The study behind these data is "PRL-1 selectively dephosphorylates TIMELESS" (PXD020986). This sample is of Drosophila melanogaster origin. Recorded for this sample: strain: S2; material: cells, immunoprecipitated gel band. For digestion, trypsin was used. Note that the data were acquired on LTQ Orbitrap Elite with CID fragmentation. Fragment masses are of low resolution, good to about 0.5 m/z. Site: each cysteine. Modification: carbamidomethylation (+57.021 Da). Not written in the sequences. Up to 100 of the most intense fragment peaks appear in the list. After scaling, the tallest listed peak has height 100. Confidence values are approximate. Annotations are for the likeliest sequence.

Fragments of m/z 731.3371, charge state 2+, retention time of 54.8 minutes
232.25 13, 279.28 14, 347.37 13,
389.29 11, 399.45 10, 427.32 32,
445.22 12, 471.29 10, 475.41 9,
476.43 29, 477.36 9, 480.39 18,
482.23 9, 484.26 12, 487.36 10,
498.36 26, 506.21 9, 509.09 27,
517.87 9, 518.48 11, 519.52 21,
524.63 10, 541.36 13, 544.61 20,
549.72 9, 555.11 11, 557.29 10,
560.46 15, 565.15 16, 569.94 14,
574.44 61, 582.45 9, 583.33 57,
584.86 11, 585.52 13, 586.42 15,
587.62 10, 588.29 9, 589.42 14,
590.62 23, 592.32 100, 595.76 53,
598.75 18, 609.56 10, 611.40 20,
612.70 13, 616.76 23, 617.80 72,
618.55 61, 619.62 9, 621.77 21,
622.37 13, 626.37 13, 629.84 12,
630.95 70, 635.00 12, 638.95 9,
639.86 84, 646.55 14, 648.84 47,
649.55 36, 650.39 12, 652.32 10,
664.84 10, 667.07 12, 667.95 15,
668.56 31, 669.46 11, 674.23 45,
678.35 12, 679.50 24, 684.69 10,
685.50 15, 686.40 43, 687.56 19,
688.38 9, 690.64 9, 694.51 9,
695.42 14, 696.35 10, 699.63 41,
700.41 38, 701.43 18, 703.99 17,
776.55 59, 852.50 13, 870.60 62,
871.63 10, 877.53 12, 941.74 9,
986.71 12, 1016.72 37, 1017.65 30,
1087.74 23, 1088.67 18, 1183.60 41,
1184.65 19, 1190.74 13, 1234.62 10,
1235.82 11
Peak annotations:
279.28 → y2 +IF
592.32 → y5 +PSE
679.50 → y6 +S
776.55 → y7 +P
877.53 → y8 +T
427.32 → b4
498.36 → b5 +A
686.40 → b7 +ST
870.60 → b9 +PS
1183.60 → b12 +PSE
574.44 → y5-H2O
480.39 → b5-H2O
852.50 → b9-H2O
687.56 → b7+i
871.63 → b9+i
1184.65 → b12+i
Proposed peptides:
1. AHAM[Oxidation]ASTPSPSEIF (confidence 0.98)
PTMs: oxidation on M4
Share of listed intensity explained: 25%
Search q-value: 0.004
Source protein: Protein timeless (tim, P49021)
Measured neutral mass: 1460.660 Da
Termini: one end was not made by the enzyme
Residues whose order the peaks leave open: A1-M4, P10-E12, I13-F14